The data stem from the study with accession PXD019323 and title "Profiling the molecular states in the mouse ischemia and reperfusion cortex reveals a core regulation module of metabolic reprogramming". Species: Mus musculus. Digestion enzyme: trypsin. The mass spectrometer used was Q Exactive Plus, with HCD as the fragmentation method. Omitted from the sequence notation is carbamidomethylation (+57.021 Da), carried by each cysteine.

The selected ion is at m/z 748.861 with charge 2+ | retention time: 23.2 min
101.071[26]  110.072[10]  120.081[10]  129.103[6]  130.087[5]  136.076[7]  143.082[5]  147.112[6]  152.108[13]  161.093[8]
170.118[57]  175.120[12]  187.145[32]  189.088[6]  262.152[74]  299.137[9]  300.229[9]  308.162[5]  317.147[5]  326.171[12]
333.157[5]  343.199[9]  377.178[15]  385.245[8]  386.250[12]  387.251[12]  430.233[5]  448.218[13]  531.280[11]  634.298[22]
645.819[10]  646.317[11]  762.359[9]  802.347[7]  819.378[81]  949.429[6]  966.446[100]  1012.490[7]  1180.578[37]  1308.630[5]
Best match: TSQK[+86.0368]FGQWADSR (fairly high, 90%)
Calculated monoisotopic mass: 1495.7056 Da | Matched intensity: 71% | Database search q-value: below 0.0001 | Measured neutral mass: 1495.707 Da | Residues the ladder does not order: T1-S2
Explained peaks:
101.071[26][imm(Q)]  110.072[10][unknown]  120.081[10][imm(F)]  129.103[6][unknown]  130.087[5][unknown]  136.076[7][unknown]  143.082[5][unknown]  147.112[6][unknown]  152.108[13][unknown]  161.093[8][a2]
170.118[57][unknown]  175.120[12][y1]  187.145[32][unknown]  189.088[6][b2]  262.152[74][y2]  299.137[9][b3-H2O]  300.229[9][unknown]  308.162[5][unknown]  317.147[5][b3]  326.171[12][unknown]
333.157[5][FGQ internal]  343.199[9][QK[+86.0368] internal]  377.178[15][y3]  385.245[8][unknown]  386.250[12][unknown]  387.251[12][unknown]  430.233[5][SQK[+86.0368] internal]  448.218[13][y4]  531.280[11][b4]  634.298[22][y5]
645.819[10][y10-H2O^2+]  646.317[11][y10-H2O^2+ isotope]  762.359[9][y6]  802.347[7][y7-NH3]  819.378[81][y7]  949.429[6][y8-NH3]  966.446[100][y8]  1012.490[7][unknown]  1180.578[37][y9]  1308.630[5][y10]